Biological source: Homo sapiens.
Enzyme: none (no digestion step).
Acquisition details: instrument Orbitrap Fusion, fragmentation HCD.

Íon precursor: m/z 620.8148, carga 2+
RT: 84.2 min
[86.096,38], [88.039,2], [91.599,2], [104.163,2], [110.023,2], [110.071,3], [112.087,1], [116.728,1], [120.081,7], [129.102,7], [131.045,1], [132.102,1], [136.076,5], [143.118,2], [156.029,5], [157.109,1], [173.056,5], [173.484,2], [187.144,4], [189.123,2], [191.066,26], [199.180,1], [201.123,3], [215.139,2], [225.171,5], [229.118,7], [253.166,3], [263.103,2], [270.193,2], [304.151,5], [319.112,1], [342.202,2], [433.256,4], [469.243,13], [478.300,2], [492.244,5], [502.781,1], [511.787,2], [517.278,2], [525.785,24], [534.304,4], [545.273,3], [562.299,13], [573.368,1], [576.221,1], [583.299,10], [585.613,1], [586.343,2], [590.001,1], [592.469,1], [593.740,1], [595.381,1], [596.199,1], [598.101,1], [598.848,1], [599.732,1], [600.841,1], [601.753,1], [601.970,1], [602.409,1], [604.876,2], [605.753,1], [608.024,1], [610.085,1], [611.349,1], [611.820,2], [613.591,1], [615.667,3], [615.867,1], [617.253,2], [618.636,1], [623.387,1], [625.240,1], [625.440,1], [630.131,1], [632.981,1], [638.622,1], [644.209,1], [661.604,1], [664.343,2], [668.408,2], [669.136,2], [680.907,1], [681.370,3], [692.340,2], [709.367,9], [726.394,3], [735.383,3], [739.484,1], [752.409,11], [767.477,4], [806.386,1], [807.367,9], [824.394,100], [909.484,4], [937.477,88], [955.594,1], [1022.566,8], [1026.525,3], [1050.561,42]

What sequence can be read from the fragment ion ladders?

The precursor appears at m/z 620.8148 with charge 2+; its neutral mass is 1239.615 Da.

b ions: N-terminus first, starting mass one proton (1.007):
b2 270.193: +269.186 = possibly L/I + R
b3 433.256: +163.063 = Y
b4 562.299: +129.043 = E
b5 709.367: +147.068 = F
b6 824.394: +115.027 = D
b7 937.477: +113.083 = L/I
b8 1050.561: +113.084 = L/I
From the last b ion to the whole peptide (MH+, less water): 172.05 = possibly D + G

These steps get as far as [269.186]YEFDLL[172.05], leaving the gaps open. Leu and Ile weigh the same, so both are written L.

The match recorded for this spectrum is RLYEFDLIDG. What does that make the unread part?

Gap 269.186 -> RL (269.185)
Gap 172.05 -> DG (172.048)
Peptide mass: 1239.614 Da (calculated).

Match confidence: 99%
Assigned peaks: 824.394 is b6 | 937.477 is b7 | 1050.561 is b8 | 86.096 is imm(L/I) | 191.066 is y2 | 525.785 is b8++ | 562.299 is b4 | 469.243 is b7++ | 583.299 is b9++ | 807.367 is b6-NH3 | 709.367 is b5 | 1022.566 is a8 | 229.118 is int(DL) | 120.081 is imm(F) | 173.056 is y2-H2O | 304.151 is y3 | 136.076 is imm(Y) | 433.256 is b3 | 909.484 is a7 | 534.304 is a4 | 545.273 is b4-NH3 | 253.166 is b2-NH3 | 681.370 is a5 | 201.123 is int(DL-CO) | 88.039 is imm(D) | 342.202 is int(DLI) | 263.103 is int(FD) | 270.193 is b2 | 692.340 is b5-NH3 | 806.386 is b6-H2O | 112.087 is imm(R-NH3)